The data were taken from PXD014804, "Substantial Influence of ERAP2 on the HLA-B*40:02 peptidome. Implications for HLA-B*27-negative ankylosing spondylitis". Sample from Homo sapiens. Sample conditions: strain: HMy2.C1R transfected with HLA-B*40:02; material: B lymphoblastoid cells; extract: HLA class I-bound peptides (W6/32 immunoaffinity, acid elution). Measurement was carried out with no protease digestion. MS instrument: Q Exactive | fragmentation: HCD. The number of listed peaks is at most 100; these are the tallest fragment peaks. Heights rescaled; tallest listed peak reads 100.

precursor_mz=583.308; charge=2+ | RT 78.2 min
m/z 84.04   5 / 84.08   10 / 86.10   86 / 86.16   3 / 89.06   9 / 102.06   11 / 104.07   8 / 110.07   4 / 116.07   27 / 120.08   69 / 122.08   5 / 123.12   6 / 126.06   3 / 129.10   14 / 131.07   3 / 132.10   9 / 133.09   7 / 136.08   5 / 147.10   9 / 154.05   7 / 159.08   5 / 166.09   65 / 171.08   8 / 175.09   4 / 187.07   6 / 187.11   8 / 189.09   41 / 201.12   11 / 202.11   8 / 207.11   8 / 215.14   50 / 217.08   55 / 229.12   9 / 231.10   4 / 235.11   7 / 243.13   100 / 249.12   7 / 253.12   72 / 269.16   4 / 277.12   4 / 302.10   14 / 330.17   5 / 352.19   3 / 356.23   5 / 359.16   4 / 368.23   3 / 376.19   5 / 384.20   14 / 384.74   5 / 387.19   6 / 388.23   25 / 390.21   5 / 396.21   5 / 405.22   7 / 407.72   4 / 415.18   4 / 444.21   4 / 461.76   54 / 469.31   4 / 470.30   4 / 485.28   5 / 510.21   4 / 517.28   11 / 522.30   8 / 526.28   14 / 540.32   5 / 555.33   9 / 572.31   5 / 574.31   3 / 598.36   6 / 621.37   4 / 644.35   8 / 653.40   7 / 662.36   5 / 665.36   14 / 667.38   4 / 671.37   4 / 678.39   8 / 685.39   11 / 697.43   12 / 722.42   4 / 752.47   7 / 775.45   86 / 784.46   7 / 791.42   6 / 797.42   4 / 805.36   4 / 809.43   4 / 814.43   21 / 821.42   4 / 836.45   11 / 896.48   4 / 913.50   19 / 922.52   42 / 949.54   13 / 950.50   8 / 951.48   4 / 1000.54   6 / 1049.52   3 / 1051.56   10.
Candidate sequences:
* SELNKIEVSF | almost certain, 99%
Molecular formula: C52H84N12O18; Explained intensity: 40%; Cleavages seen: 8 of 9; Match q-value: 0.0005; Neutral mass: 1164.601 Da
Labelled peaks:
immonium E-H2O: 84.04
immonium K-NH3: 84.08
immonium L/I: 86.10
immonium E: 102.06
immonium F: 120.08
y1: 166.09
a2: 189.09
b2: 217.08
y2-H2O: 235.11
y2: 253.12
b3: 330.17
y3: 352.19
internal LNK: 356.23
b7++: 407.72
b4: 444.21
internal LNKI: 469.31
internal KIEV: 470.30
b5: 572.31
b6-H2O: 667.38
b6: 685.39
y6: 722.42
b7: 814.43
y7: 836.45
b8: 913.50
y8: 949.54
b9: 1000.54